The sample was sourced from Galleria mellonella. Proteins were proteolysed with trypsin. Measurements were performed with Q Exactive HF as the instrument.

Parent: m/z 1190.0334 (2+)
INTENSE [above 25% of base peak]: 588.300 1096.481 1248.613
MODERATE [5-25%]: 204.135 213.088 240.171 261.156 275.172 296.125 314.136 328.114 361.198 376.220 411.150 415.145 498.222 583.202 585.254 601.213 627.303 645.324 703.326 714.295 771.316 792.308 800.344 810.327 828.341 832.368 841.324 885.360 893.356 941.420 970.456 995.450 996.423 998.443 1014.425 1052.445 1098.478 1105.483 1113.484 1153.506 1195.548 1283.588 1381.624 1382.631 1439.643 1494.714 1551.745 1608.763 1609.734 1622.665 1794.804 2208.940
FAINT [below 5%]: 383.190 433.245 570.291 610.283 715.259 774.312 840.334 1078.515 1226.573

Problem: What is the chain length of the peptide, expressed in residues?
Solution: 22 residues long.

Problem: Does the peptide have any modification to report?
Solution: Yep: carbamidomethylation on the N-terminus.

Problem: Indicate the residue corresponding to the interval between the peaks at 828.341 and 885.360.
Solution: Gap 57.019: glycine (G), residue mass 57.021.

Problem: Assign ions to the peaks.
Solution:
y2: 204.135
int PD: 213.088
a2: 240.171
y3: 275.172
int PDT-18: 296.125
int PDT: 314.136
int PDD: 328.114
y4: 376.220
b3: 383.190
int PDDS: 415.145
b4: 498.222
y6-18: 570.291
b5: 585.254
y6: 588.300
int PDDSGE: 601.213
y7: 703.326
b7: 771.316
a8: 800.344
b8-18: 810.327
b8: 828.341
y8: 832.368
b9: 885.360
y18(2+): 941.420
b10: 998.443
y10: 1096.481
y11: 1195.548
b12: 1283.588
y12: 1381.624
y12 13C: 1382.631
y13: 1494.714
y14: 1551.745
y15: 1608.763
y17: 1794.804
y21: 2208.940

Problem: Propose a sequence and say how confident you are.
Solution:
1. (+57.02)-LPDDSGEGGLWVTYEDPDTAGK: 85%
2. something else: 15%

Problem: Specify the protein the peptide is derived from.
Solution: Chitinase-like protein EN03 isoform X1 (LOC113519442, A0A6J1X3D8), residues 379 to 400; number of other genes with the same peptide: 1.

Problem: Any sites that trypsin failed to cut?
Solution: Zero.

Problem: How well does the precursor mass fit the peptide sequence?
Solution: The mass error is -1.2 ppm, as the calculated m/z is 1190.0348.